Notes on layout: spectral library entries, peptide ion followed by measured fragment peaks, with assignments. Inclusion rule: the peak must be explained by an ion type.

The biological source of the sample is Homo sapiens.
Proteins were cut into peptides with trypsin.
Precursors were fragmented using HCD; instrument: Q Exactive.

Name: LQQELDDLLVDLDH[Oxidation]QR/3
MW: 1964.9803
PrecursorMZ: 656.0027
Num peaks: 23
175.119 46 y1
225.123 41 b2-NH3
242.150 87 b2
303.177 55 y2
344.145 43 int. LDD
370.208 16 b3
438.220 100 y3-H2O
456.231 54 y3
553.247 19 y4-H2O
571.256 22 y4
666.333 20 y5-H2O
684.343 41 y5
781.357 60 y6-H2O
799.367 93 y6
825.363 15 b7-NH3
842.386 26 b7
853.919 15 y14-H2O 2+
880.426 49 y7-H2O
898.436 87 y7
955.470 16 b8
993.508 19 y8-H2O
1011.520 44 y8
1124.603 13 y9
Probability correct: 90%

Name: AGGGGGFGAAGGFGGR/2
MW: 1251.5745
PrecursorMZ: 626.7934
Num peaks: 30
120.081 18 immonium F
129.066 6 b2
172.071 5 int. GGG
175.119 14 y1
186.087 5 b3
215.114 5 y2-NH3
229.093 7 int. GGGG
243.108 4 b4
272.135 9 y3-NH3
289.161 11 y3
300.131 5 b5
329.156 6 a6
339.141 11 b6-H2O
357.152 7 b6
436.230 5 y4
476.225 16 y5-NH3
486.209 15 b7-H2O
493.251 10 y5
504.219 4 b7
533.246 4 y6-NH3
543.231 9 b8-H2O
550.273 45 y6
614.267 8 b9-H2O
617.787 6 precursor-H2O 2+
621.310 53 y7
692.347 25 y8
749.368 100 y9
896.436 27 y10
953.458 20 y11
1010.478 12 y12
Probability correct: 99%

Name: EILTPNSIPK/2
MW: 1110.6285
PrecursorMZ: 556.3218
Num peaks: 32
129.102 12 y1-H2O
130.086 4 y1-NH3
147.113 9 y1
171.113 3 int. TP-CO
199.108 2 int. TP
199.180 6 int. IL-CO
201.123 3 int. SI
212.103 8 int. PN
215.139 100 a2
225.123 9 b2-H2O
226.155 6 y2-H2O
227.175 3 int. IL
243.134 29 b2
244.165 39 y2
281.124 9 int. PNS-H2O
299.135 15 int. PNS
328.192 15 y6 2+
338.207 13 b3-H2O
356.217 5 b3
357.248 3 y3
378.716 5 y7 2+
400.182 3 int. TPNS
412.219 16 int. PNSI
426.255 2 y8-H2O 2+
439.255 15 b4-H2O
444.282 3 y4
558.325 4 y5
638.350 6 y6-NH3
655.377 72 y6
756.425 23 y7
851.495 2 y8-H2O
869.508 25 y8
Probability correct: 99%

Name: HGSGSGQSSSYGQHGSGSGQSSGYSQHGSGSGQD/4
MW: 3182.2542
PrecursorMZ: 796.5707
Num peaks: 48
134.045 47 y1
136.076 100 immonium Y
145.061 15 int. GS
186.087 53 int. GQ
195.088 56 b2
244.092 27 y2-H2O
245.076 50 y2-NH3
262.103 23 y2
302.098 61 y3-NH3
319.124 20 y3
340.641 15 b8-H2O 2+
384.157 24 b9-H2O 2+
426.173 16 b5
427.672 20 b10-H2O 2+
483.193 18 b6
611.252 54 b7
639.926 15 b21 3+
640.261 19 b21 3+ isotope
679.280 17 b14 2+
680.274 18 b8-H2O
698.282 19 b8
744.291 19 y8
751.305 36 b16 2+
779.813 24 b17 2+
814.327 25 b18-H2O 2+
823.333 29 b18 2+
842.836 25 b19-H2O 2+
851.843 52 b19 2+
854.336 31 b10-H2O
855.324 15 b10-NH3
859.682 15 b27 3+
872.348 23 b10
907.365 23 b20-NH3 2+
915.871 83 b20 2+
926.708 24 b30 3+
942.360 25 y10-NH3
955.717 19 b31 3+
959.383 80 y10
974.726 35 b32 3+
1017.407 26 b33 3+
1022.413 31 b23-H2O 2+
1031.414 52 b23 2+
1035.403 15 b11
1046.422 17 y22 2+
1122.441 15 y11
1162.437 18 y12-NH3
1179.466 26 y12
1220.488 47 b13
Probability correct: 99%

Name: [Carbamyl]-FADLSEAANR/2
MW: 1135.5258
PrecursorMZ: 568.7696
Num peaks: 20
120.081 100 immonium F
163.086 36 a1
173.128 6 int. LS-CO
175.119 14 y1
183.112 3 int. LS-H2O
191.081 43 b1
201.123 13 int. LS
229.118 5 int. DL
262.118 10 b2
272.135 3 y2-NH3
289.162 4 y2
360.198 8 y3
377.145 21 b3
431.236 18 y4
560.278 18 y5
647.310 57 y6
760.393 19 y7
857.412 3 y8-H2O
875.420 25 y8
946.457 20 y9
Probability correct: 90%